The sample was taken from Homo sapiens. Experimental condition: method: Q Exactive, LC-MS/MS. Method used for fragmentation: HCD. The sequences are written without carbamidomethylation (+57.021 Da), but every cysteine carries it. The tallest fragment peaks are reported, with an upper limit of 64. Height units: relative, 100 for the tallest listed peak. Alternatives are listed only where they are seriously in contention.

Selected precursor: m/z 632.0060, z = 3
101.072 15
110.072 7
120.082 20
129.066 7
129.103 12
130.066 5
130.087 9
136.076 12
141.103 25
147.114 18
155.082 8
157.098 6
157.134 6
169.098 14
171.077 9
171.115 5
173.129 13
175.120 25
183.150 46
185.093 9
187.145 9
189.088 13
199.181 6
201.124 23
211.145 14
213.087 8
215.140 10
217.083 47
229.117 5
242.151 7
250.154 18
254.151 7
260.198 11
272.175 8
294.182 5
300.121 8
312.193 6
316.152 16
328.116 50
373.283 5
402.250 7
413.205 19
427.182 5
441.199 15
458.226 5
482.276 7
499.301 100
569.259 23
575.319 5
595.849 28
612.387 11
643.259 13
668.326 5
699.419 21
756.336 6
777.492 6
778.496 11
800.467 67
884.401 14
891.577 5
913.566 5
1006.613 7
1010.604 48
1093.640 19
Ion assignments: y1 +R at 175.120, y4 +GVA at 402.250, y5 +P at 499.301, y5 2+ at 250.154, y6 +L at 612.387, y7 +S at 699.419, y8 +T at 800.467, y10 +PI at 1010.604, b2 +TD at 217.083, b3 +V at 316.152, b4 +P at 413.205, b6 +DD at 643.259, b8 +IQ at 884.401, y5-NH3 at 482.276, a2 at 189.088, int GV-CO at 129.103, int PG at 155.082, int GV at 157.098, int VA at 171.115, int SL-CO at 173.129, int PI-CO at 183.150, int PD-CO at 185.093, int IT-CO at 187.145, int SL at 201.124, int PI at 211.145, int PD at 213.087, int IT at 215.140, int IQ at 242.151, int PGV at 254.151, int PIT-H2O at 294.182, int PIT at 312.193, int PDD at 328.116, int DVPD at 427.182, int PDDI at 441.199, int PDDIQ at 569.259, Q immonium at 101.072
Ranking: {"TDVPDDIQPITSLPGVAR": "99%"}
Error: +6.2 ppm | Protein: Delta-aminolevulinic acid dehydratase (ALAD, P13716) | Location: 38-55 | Observed mass: 1892.996 Da